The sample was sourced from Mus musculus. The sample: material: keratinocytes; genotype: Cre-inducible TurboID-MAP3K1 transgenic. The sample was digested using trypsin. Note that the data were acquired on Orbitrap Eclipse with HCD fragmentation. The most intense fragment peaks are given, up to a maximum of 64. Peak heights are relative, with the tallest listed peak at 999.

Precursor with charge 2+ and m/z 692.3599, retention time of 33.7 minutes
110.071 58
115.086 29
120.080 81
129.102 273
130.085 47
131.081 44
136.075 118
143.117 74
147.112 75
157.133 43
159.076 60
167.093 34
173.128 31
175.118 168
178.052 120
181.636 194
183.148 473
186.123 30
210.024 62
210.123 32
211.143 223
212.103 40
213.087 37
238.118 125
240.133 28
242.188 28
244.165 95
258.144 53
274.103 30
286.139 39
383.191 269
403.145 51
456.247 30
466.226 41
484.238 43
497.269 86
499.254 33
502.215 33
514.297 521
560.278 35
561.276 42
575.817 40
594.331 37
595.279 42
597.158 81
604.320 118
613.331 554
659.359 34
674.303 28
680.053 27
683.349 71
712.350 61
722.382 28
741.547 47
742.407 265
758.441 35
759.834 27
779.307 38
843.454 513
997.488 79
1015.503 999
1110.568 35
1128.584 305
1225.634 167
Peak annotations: y1 +R (175.118), y4 +PLE (514.297), y6 +EV (742.407), y7 +T (843.454), y8 +D[Carbamidomethyl] (1015.503), y9 +L (1128.584), y10 +P (1225.634), b2 +GT (159.076), y4-NH3 (497.269), y8-H2O (997.488), y8-H2O++ (499.254), y9-H2O (1110.568), y10-H2O++ (604.320), b3-H2O (238.118), a2 (131.081), precursor-H2O++ (683.349), internal-PL-CO (183.148), internal-PL (211.143), internal-LD[Carbamidomethyl]-CO (258.144), internal-D[Carbamidomethyl]T (274.103), internal-LD[Carbamidomethyl] (286.139), internal-PLD[Carbamidomethyl] (383.191), internal-D[Carbamidomethyl]TE (403.145), internal-TPLD[Carbamidomethyl] (484.238), internal-D[Carbamidomethyl]TEV (502.215), internal-PLD[Carbamidomethyl]TEV (712.350)
Shortlist:
* GTPLD[Carbamidomethyl]TEVPLER (prob. 0.75)
Observed mass: 1382.705 Da